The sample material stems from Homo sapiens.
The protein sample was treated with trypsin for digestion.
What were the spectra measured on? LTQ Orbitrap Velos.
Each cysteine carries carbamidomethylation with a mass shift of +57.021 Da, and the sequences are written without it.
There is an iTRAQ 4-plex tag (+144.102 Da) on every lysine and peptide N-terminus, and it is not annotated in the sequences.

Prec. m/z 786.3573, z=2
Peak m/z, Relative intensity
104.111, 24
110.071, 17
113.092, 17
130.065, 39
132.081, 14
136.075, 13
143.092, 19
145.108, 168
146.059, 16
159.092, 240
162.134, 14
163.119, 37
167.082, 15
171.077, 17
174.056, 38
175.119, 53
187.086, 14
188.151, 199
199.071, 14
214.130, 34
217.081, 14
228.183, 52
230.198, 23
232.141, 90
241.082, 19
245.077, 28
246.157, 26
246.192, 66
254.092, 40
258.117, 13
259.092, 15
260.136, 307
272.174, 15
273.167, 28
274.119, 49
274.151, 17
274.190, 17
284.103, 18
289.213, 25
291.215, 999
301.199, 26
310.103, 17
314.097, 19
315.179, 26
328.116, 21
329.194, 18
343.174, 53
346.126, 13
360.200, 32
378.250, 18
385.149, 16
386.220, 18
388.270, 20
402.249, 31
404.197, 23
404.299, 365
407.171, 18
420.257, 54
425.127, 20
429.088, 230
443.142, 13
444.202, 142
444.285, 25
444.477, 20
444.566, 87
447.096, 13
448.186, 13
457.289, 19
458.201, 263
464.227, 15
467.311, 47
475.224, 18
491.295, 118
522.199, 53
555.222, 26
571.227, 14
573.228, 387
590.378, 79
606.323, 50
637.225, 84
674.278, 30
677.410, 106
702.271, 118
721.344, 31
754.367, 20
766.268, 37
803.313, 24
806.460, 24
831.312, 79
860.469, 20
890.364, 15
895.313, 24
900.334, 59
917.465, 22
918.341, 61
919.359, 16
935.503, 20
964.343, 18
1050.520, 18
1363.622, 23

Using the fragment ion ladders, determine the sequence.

With m/z 786.3573 and charge 2+, the precursor has a neutral mass of 1570.700 Da.

The y series is read from the C-terminus and starts from water plus a proton (19.018):
y1 291.215: +272.197 = K(+144.10)
y2 404.299: +113.084 = L/I
y3 590.378: +186.079 = W
y4 677.410: +87.032 = S
y5 806.460: +129.050 = E
y6 935.503: +129.043 = E
y7 1050.520: +115.017 = D
What remains between the final y ion and the whole peptide (MH+)? 521.19 = an unread stretch

b-ion series, N-terminus onward, starting at 1.007 (a proton):
b1 260.136: +259.129 = D with the terminal +144.10
b2 407.171: +147.035 = M(+15.99)
b3 522.199: +115.028 = D
b4 637.225: +115.026 = D
b5 766.268: +129.043 = E
b6 895.313: +129.045 = E

matched_peptide = DM(+15.99)DDEESWIK; calculated_mass = 1570.706 Da. Caveat: nothing in these steps tells L from I.

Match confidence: 99%
Fragment matches: 291.215 -> y1 | 573.228 -> b4-64 | 404.299 -> y2 | 260.136 -> b1 | 458.201 -> b3-64 | 159.092 -> imm W | 145.108 -> cleaved tag | 702.271 -> b5-64 | 677.410 -> y4 | 232.141 -> a1 | 637.225 -> b4 | 831.312 -> b6-64 | 590.378 -> y3 | 918.341 -> b7-64 | 343.174 -> b2-64 | 522.199 -> b3 | 274.119 -> SW internal | 766.268 -> b5 | 245.077 -> DE internal | 806.460 -> y5 | 895.313 -> b6 | 328.116 -> EES-18 internal | 754.367 -> prec-64^2 | 935.503 -> y6 | 241.082 -> EE-18 internal | 407.171 -> b2 | 1050.520 -> y7 | 274.190 -> y1-17 | 919.359 -> b7-64+i | 259.092 -> EE internal | 217.081 -> ES internal | 199.071 -> ES-18 internal | 346.126 -> EES internal